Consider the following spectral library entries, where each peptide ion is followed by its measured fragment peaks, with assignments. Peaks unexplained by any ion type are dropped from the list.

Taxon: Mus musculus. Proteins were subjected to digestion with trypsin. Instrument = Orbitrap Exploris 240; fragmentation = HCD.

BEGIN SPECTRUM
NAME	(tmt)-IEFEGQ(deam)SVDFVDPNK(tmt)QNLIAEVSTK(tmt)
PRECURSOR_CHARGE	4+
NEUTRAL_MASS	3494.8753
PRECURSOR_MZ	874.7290
- 120.08  98 <imm(F)>
- 230.17  49 <cleaved tag>
- 302.13  15 <internal-SVD>
- 376.28  59 <y1+>
- 472.30  16 <b2+>
- 477.32  37 <y2+>
- 564.36  100 <y3+>
- 619.36  18 <b3+>
- 663.42  34 <y4+>
- 748.41  48 <b4+>
- 792.47  26 <y5+>
- 805.43  25 <b5+>
- 811.46  16 <internal-PNK(tmt)QN>
- 863.50  50 <y6+>
- 924.55  19 <internal-PNK(tmt)QNL>
- 934.47  48 <b6+>
- 950.57  36 <y13++>
- 976.59  17 <y7+>
- 1003.49  26 <b7-H2O+>
- 1235.60  57 <b9+>
- 1382.67  15 <b10+>
- 1596.76  15 <b12+>
END SPECTRUM
Certainty: 0.99

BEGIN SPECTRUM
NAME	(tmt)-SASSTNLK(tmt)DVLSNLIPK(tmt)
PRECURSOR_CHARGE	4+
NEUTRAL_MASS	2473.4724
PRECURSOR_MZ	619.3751
- 230.17  10 <cleaved tag>
- 237.17  15 <y2++>
- 376.28  13 <y1+>
- 473.33  100 <y2+>
- 562.30  3 <b4+>
- 586.41  3 <y3+>
- 624.37  5 <b8++>
- 663.35  2 <b5+>
- 681.88  29 <b9++>
- 731.42  16 <b10++>
- 777.39  4 <b6+>
- 787.96  8 <b11++>
- 822.47  5 <b12-H2O++>
- 831.48  6 <b12++>
- 879.49  5 <b13-H2O++>
- 888.50  28 <b13++>
- 945.04  5 <b14++>
END SPECTRUM
Certainty: 0.99

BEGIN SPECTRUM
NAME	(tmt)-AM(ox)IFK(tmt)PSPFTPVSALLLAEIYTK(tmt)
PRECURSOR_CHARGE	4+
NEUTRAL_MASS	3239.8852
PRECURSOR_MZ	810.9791
- 120.08  100 <imm(F)>
- 230.17  27 <cleaved tag>
- 376.27  71 <y1+>
- 477.32  31 <y2+>
- 533.33  27 <b5++>
- 640.39  40 <y3+>
- 747.43  12 <b9++>
- 747.93  13 <b9++ iso1>
- 753.47  20 <y4+>
- 797.96  50 <b10++>
- 882.51  12 <y5+>
- 953.55  13 <y6+>
- 966.05  14 <b14-H2O++>
- 975.05  37 <b14++>
- 1031.59  28 <b15++>
END SPECTRUM
Certainty: 0.99

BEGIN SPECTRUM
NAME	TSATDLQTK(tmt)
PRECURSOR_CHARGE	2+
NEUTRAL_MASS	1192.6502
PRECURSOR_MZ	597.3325
- 155.08  6 <internal-AT-H2O>
- 159.08  6 <internal-SA>
- 161.09  18 <a2+>
- 171.08  48 <b2-H2O+>
- 173.09  8 <internal-AT>
- 189.09  24 <b2+>
- 217.08  10 <internal-TD>
- 230.17  27 <cleaved tag>
- 242.11  40 <b3-H2O+>
- 260.12  10 <b3+>
- 270.11  16 <internal-ATD-H2O>
- 288.12  12 <internal-ATD>
- 343.16  8 <b4-H2O+>
- 361.17  5 <b4+>
- 375.15  6 <internal-SATD>
- 376.28  46 <y1+>
- 458.19  8 <b5-H2O+>
- 459.31  4 <y2-H2O+>
- 476.20  7 <b5+>
- 477.32  100 <y2+>
- 587.37  13 <y3-H2O+>
- 588.35  32 <y3-NH3+>
- 605.38  84 <y3+>
- 718.47  40 <y4+>
- 816.47  4 <y5-NH3+>
- 833.49  37 <y5+>
- 934.54  19 <y6+>
- 1005.58  6 <y7+>
END SPECTRUM
Certainty: 0.99